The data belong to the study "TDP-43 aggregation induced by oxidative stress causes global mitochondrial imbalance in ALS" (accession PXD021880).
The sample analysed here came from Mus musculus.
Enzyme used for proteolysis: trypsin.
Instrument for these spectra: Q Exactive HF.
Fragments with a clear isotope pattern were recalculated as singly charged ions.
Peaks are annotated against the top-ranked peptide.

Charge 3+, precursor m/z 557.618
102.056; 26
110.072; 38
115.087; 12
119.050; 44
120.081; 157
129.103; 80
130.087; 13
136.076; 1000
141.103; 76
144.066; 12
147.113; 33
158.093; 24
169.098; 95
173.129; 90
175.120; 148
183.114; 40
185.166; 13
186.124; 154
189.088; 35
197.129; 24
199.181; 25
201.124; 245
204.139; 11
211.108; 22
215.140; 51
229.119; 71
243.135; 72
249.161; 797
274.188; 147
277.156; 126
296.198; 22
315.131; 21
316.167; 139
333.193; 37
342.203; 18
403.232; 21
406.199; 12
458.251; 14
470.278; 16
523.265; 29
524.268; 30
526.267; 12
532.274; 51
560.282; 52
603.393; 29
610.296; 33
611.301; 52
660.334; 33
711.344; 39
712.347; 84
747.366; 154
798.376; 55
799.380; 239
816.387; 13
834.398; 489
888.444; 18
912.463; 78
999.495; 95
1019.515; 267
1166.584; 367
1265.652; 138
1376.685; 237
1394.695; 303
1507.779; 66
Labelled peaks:
- 102.06: immonium E
- 120.08: immonium F
- 136.08: immonium Y
- 158.09: y1-NH3
- 175.12: y1
- 201.12: internal EV-CO
- 211.11: internal EV-H2O
- 215.14: internal IE-CO
- 229.12: internal EV
- 243.14: internal IE
- 249.16: a2
- 274.19: y2
- 277.16: b2
- 333.19: internal FK[Carbamidomethyl]
- 342.20: internal IEV
- 403.23: y3
- 406.20: b3
- 532.27: y4
- 660.33: y5
- 747.37: y6
- 816.39: y7-H2O
- 834.40: y7
- 1019.52: y8
- 1166.58: y9
- 1265.65: y10
- 1376.69: y11-H2O
- 1394.70: y11
- 1507.78: y12
Sequence: YIEVFK[Carbamidomethyl]SSQEEVR
Chance of being right: 90%
Mods: carbamidomethylation on K6
Chemical formula: C74H115N19O25
Explained intensity: 73%
Protein: Heterogeneous nuclear ribonucleoprotein F (Hnrnpf, Q9Z2X1)
Position in protein: 180-192